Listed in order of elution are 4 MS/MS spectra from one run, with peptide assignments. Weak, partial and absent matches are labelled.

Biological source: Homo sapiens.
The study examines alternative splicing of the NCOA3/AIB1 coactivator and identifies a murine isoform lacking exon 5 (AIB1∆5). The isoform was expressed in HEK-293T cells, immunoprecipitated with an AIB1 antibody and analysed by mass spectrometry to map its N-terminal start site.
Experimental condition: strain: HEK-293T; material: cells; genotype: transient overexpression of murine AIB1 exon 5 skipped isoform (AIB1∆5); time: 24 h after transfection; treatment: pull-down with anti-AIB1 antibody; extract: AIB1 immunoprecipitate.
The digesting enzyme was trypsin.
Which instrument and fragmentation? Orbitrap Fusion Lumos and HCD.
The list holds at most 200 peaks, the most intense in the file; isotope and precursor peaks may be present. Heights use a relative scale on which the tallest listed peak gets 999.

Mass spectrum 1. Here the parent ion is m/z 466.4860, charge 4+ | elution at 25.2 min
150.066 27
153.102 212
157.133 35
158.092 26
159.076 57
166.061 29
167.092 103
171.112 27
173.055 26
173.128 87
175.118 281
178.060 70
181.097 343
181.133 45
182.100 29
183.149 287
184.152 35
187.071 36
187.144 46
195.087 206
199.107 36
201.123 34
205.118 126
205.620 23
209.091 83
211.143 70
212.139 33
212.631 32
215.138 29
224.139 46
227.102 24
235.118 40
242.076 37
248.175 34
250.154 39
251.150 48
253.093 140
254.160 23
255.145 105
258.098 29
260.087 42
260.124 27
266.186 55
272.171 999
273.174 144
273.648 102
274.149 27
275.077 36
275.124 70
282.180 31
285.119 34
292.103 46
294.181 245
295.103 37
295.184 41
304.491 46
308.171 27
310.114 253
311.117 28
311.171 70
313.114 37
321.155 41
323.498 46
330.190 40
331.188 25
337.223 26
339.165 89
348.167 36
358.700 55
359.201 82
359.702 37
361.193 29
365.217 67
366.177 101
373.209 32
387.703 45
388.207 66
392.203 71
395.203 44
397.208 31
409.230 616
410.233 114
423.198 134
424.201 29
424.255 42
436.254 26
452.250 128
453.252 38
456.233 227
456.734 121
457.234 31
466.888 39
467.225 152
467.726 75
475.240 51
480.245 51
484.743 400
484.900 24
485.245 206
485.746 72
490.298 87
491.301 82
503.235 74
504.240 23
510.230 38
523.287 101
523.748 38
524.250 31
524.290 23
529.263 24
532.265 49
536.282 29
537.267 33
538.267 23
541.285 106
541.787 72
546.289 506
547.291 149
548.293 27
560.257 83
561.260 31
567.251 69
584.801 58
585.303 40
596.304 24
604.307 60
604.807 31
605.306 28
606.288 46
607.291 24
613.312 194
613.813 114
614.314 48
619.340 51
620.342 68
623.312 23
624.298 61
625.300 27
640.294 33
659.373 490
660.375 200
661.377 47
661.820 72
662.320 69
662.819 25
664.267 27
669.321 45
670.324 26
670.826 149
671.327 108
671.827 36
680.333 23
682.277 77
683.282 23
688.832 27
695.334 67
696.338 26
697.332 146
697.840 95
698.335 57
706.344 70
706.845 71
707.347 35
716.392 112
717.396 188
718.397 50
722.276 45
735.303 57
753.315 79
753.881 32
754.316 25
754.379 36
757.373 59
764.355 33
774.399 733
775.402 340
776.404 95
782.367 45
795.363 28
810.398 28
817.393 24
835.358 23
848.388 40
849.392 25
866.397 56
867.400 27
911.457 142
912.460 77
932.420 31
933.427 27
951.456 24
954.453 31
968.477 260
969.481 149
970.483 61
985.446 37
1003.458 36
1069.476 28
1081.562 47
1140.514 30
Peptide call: unknown

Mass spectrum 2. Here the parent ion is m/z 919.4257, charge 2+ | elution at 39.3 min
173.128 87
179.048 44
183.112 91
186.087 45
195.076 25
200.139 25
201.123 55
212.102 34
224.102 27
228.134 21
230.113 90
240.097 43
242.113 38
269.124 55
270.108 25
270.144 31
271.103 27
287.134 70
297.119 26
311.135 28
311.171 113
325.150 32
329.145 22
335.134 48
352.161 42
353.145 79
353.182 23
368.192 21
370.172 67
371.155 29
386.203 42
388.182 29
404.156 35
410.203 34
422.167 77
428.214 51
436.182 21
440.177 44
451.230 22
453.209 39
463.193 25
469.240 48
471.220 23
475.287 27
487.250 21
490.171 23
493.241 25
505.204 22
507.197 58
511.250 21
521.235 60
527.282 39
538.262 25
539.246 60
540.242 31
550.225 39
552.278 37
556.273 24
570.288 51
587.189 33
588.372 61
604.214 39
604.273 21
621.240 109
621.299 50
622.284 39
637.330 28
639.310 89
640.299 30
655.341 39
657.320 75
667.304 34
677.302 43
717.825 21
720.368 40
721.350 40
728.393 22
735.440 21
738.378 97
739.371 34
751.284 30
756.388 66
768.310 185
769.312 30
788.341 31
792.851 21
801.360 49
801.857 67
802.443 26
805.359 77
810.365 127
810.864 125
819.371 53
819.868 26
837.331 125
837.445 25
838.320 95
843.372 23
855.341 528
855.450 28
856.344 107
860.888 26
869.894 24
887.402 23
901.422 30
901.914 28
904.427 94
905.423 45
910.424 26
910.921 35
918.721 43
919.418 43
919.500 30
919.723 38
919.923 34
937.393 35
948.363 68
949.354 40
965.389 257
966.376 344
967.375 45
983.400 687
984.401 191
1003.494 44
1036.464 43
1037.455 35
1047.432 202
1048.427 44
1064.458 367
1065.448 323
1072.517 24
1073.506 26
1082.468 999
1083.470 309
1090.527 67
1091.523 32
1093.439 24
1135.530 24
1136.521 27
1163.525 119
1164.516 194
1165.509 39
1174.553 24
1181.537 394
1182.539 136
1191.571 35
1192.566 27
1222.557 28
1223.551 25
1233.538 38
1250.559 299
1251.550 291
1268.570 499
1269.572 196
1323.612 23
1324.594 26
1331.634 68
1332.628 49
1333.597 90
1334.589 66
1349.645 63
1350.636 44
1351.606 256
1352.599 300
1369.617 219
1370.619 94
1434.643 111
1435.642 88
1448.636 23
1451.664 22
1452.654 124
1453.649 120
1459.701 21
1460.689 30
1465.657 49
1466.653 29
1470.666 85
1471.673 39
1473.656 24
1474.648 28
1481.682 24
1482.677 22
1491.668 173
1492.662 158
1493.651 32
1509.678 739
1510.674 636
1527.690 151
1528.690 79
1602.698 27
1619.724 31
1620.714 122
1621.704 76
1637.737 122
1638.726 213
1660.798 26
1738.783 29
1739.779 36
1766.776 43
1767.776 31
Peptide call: VTQGTT(-18.01)SVVQSFNRGDC(+57.02) (60%); or VTQGT(-18.01)TSVVQSFNRGDC(+57.02) (30%)
The doubt is over which residue is modified.
Fragment assignments (best match): 173.128: a2; 179.048: y1; 183.112: b2-H2O; 186.087: int QG; 200.139: int VQ-CO; 201.123: b2; 212.102: int TQ-H2O; 224.102: int GTT(-18.01)-H2O; 228.134: int VQ; 230.113: int TQ; 242.113: int GTT(-18.01); 269.124: int TQG-H2O; 270.144: int T(-18.01)SV; 287.134: int TQG; 311.171: b3-H2O; 329.145: int GTT(-18.01)S; 368.192: b4-H2O; 370.172: int QGTT(-18.01); 386.203: b4; 388.182: int TQGT; 469.240: b5-H2O; 487.250: b5; 490.171: y4-NH3; 507.197: y4; 552.278: b6-H2O; 570.288: b6; 604.214: y5-NH3; 621.240: y5; 639.310: b7-H2O; 640.299: b7-NH3; 657.320: b7; 667.304: y12-H2O++; 717.825: y13-H2O++; 728.393: a8; 738.378: b8-H2O; 751.284: y6-NH3; 756.388: b8; 768.310: y6; 769.312: y6 isotope; 810.365: y15-H2O++; 810.864: y15-H2O++ isotope; 819.371: y15++; 819.868: y15++ isotope; 837.331: y7-H2O; 837.445: b9-H2O; 838.320: y7-NH3; 855.341: y7; 855.450: b9; 856.344: y7 isotope; 860.888: y16-H2O++; 869.894: y16++; 910.424: precursor-H2O++; 910.921: precursor-NH3++; 965.389: y8-H2O; 966.376: y8-NH3; 967.375: y8-NH3 isotope; 983.400: y8; 984.401: y8 isotope; 1064.458: y9-H2O; 1065.448: y9-NH3; 1082.468: y9; 1083.470: y9 isotope; 1163.525: y10-H2O; 1164.516: y10-NH3; 1181.537: y10; 1182.539: y10 isotope; 1250.559: y11-H2O; 1268.570: y11; 1269.572: y11 isotope; 1333.597: y12-H2O; 1351.606: y12; 1352.599: y12 isotope; 1434.643: y13-H2O; 1435.642: y13-H2O isotope; 1452.654: y13; 1453.649: y13 isotope; 1491.668: y14-H2O; 1492.662: y14-H2O isotope; 1509.678: y14; 1510.674: y14 isotope; 1619.724: y15-H2O; 1620.714: y15-NH3; 1621.704: y15-NH3 isotope; 1637.737: y15; 1638.726: y15 isotope; 1738.783: y16; 1739.779: y16 isotope

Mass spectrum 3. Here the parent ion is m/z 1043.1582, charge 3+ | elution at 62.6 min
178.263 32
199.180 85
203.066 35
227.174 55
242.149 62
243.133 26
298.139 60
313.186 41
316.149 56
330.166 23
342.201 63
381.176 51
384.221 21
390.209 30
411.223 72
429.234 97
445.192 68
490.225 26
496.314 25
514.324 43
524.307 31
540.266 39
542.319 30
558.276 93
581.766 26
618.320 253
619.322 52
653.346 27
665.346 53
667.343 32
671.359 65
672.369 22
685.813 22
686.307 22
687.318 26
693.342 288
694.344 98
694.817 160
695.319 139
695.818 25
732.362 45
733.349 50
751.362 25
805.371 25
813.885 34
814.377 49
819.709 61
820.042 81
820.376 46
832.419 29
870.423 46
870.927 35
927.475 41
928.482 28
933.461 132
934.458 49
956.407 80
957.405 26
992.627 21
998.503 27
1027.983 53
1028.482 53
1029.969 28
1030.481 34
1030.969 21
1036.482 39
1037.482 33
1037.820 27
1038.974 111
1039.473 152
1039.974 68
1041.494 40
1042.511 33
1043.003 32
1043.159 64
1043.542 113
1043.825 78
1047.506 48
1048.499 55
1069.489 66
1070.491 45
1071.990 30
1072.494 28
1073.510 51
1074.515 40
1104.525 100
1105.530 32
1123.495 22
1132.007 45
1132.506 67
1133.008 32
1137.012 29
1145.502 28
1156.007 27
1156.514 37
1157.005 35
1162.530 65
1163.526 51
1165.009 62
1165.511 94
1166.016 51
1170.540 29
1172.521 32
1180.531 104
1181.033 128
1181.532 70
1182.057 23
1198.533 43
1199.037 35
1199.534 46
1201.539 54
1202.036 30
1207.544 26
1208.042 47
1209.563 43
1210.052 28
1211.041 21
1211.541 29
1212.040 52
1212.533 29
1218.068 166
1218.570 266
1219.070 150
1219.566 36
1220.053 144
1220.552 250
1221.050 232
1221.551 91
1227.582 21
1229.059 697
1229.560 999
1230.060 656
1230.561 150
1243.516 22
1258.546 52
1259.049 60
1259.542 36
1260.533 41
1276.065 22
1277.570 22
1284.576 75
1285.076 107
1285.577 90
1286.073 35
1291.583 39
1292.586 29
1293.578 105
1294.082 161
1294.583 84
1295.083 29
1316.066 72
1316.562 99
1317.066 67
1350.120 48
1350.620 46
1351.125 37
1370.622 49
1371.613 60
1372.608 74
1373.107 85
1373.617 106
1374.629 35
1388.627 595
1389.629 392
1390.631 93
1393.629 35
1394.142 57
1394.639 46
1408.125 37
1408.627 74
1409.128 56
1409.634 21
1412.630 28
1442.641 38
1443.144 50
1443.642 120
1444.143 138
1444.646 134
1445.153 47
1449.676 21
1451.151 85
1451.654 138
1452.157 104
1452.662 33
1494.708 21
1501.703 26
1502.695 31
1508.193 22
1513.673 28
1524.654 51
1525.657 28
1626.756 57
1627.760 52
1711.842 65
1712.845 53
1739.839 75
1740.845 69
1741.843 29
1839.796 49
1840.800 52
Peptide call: LLDSLEPPGEPGPSTNIPENDTVDGREEK and a sodium ion in place of a proton (+21.982 Da), position not fixed by the fragments (90%)
Fragment assignments: 199.180: a2; 203.066: int DS; 227.174: b2; 243.133: int LE; 298.139: int LDS-H2O; 316.149: int LDS; 330.166: int SLE; 342.201: b3; 381.176: int EPPG; 411.223: b4-H2O; 429.234: b4; 445.192: int DSLE; 514.324: a5; 524.307: b5-H2O; 542.319: b5; 581.766: y10++; 618.320: y5; 619.322: y5 isotope; 653.346: b6-H2O; 671.359: b6; 685.813: y12-H2O++; 694.817: y12++; 695.319: y12++ isotope; 695.818: y12++ 2nd isotope; 733.349: y6; 751.362: y13++; 832.419: y7; 933.461: y8; 934.458: y8 isotope; 1027.983: y19++; 1028.482: y19++ isotope; 1043.159: precursor+++; 1073.510: b10; 1074.515: b10 isotope; 1123.495: y21-NH3++; 1132.007: y21++; 1132.506: y21++ isotope; 1133.008: y21++ 2nd isotope; 1145.502: y10-NH3; 1162.530: y10; 1163.526: y10 isotope; 1180.531: y22++; 1181.033: y22++ isotope; 1181.532: y22++ 2nd isotope; 1209.563: b12-H2O; 1220.053: y23-H2O++; 1220.552: y23-NH3++; 1221.050: y23-NH3++ isotope; 1221.551: y23-NH3++ 2nd isotope; 1227.582: b12; 1229.059: y23++; 1229.560: y23++ isotope; 1230.060: y23++ 2nd isotope; 1230.561: y23++ 3rd isotope; 1284.576: y24-H2O++; 1285.076: y24-H2O++ isotope; 1285.577: y24-H2O++ 2nd isotope; 1286.073: y24-H2O++ 3rd isotope; 1291.583: y11; 1292.586: y11 isotope; 1293.578: y24++; 1294.082: y24++ isotope; 1294.583: y24++ 2nd isotope; 1295.083: y24++ 3rd isotope; 1350.120: y25++; 1350.620: y25++ isotope; 1351.125: y25++ 2nd isotope; 1370.622: y12-H2O; 1388.627: y12; 1389.629: y12 isotope; 1390.631: y12 2nd isotope; 1393.629: y26++; 1394.142: y26++ isotope; 1394.639: y26++ 2nd isotope; 1442.641: y27-NH3++; 1443.144: y27-NH3++ isotope; 1443.642: y27-NH3++ 2nd isotope; 1444.143: y27-NH3++ 3rd isotope; 1451.151: y27++; 1451.654: y27++ isotope; 1452.157: y27++ 2nd isotope; 1452.662: y27++ 3rd isotope; 1494.708: b15-H2O; 1501.703: y13; 1502.695: y13 isotope; 1626.756: b16; 1627.760: b16 isotope; 1711.842: a17; 1712.845: a17 isotope; 1739.839: b17; 1740.845: b17 isotope; 1741.843: b17 2nd isotope

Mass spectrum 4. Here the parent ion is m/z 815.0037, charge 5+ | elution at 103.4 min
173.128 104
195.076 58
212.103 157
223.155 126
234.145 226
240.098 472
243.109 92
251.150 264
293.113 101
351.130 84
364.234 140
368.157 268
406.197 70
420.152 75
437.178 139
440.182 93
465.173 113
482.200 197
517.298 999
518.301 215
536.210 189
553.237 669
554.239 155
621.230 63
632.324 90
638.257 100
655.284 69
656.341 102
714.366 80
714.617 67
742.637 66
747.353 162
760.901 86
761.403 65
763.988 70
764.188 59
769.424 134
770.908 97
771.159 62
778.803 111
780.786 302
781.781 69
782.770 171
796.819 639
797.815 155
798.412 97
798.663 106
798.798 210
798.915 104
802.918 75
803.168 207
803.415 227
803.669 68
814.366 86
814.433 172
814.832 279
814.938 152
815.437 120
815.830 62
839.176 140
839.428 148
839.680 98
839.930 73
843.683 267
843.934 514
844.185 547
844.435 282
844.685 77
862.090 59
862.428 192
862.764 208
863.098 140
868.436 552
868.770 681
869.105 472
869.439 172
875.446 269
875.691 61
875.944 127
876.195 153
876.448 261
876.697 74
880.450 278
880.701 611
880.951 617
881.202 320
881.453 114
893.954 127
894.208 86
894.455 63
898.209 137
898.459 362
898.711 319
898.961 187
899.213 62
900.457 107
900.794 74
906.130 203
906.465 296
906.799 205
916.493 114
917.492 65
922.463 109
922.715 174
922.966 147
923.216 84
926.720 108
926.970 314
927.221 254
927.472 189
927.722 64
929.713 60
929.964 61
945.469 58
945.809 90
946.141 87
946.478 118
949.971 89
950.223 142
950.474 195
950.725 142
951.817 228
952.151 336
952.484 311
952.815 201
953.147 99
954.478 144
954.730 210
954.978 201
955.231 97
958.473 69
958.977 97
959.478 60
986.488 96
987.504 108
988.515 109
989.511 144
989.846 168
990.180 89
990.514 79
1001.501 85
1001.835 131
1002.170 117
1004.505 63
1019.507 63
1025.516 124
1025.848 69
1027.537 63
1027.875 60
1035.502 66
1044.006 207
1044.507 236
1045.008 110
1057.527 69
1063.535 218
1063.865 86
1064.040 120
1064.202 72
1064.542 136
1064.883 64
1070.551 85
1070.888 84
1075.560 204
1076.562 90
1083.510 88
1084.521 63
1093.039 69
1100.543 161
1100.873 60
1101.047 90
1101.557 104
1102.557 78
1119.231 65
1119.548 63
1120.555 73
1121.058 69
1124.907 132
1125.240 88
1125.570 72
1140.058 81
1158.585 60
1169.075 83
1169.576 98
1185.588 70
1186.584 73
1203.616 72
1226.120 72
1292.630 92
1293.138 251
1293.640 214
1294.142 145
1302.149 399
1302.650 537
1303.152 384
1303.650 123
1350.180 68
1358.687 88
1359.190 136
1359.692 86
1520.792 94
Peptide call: EQQNAFYEILHLPN(-17.03)LTEEQRNGFIQSLKDDPSVSK (15%); or EQQNAFYEILHLPNLTEEQRN(-17.03)GFIQSLKDDPSVSK (15%); or EQQNAFYEILHLPNLTEEQ(-17.03)RNGFIQSLKDDPSVSK (5%)
The doubt is over which residue is modified.
Fragment assignments (best match): 234.145: y2; 240.098: b2-H2O; 364.234: int ILH; 368.157: b3-H2O; 406.197: int YEI; 440.182: int FYE; 482.200: b4-H2O; 517.298: y5; 518.301: y5 isotope; 553.237: b5-H2O; 554.239: b5-H2O isotope; 632.324: y6; 747.353: y7; 760.901: y14++; 761.403: y14++ isotope; 862.428: y23+++; 862.764: y23+++ isotope; 863.098: y23+++ 2nd isotope; 875.446: y8; 1075.560: y10; 1076.562: y10 isotope; 1185.588: b30+++; 1186.584: y11-NH3; 1203.616: y11; 1293.138: y23++; 1293.640: y23++ isotope; 1294.142: y23++ 2nd isotope; 1520.792: y14